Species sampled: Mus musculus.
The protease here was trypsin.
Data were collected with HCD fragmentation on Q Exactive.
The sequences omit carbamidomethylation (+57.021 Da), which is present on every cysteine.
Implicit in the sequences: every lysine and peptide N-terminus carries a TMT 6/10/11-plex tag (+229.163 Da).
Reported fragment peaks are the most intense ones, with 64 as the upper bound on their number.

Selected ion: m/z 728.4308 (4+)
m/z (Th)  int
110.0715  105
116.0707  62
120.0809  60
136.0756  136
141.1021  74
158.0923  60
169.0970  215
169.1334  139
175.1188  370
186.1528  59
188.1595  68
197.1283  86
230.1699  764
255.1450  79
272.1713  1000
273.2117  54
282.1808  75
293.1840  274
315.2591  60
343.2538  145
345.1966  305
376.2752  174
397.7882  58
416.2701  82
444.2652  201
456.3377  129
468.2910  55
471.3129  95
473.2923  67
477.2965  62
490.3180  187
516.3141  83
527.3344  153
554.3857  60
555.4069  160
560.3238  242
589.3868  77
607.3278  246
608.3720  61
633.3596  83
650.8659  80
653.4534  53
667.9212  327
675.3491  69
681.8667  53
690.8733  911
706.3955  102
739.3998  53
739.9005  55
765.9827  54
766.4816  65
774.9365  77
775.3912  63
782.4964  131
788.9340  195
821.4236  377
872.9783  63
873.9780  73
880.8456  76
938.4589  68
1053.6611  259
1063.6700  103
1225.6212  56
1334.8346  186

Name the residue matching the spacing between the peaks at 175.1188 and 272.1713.
The separation is 97.0525, consistent with proline (P) at residue mass 97.0528.

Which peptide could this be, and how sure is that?
DVYVDSKDPVPALPVKVEPR
Certainty: near certain, 99%

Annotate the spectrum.
272.1713 -> y2; 690.8733 -> b8++; 230.1699 -> cleaved tag; 821.4236 -> b5; 175.1188 -> y1; 667.9212 -> y10++; 345.1966 -> b1; 1053.6611 -> y7; 607.3278 -> b3; 560.3238 -> int. DSK; 169.0970 -> int. PA; 444.2652 -> b2; 788.9340 -> b10++; 1334.8346 -> y10; 527.3344 -> y7++; 169.1334 -> int. PV-CO; 136.0756 -> Y immonium; 782.4964 -> int. PVKVE; 706.3955 -> b4; 197.1283 -> int. PV; 633.3596 -> b7++; 416.2701 -> a2; 255.1450 -> y2-NH3; 282.1808 -> int. PAL; 141.1021 -> int. PA-CO; 675.3491 -> int. DSKD; 473.2923 -> int. KD; 766.4816 -> y12++ isotope; 872.9783 -> b12++; 554.3857 -> int. PVK; 158.0923 -> y1-NH3; 739.9005 -> b9++ isotope; 765.9827 -> y12++; 681.8667 -> b8-H2O++; 739.3998 -> b9++; 653.4534 -> int. PVKV

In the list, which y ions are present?
y1, y2, y7, y10 and y12.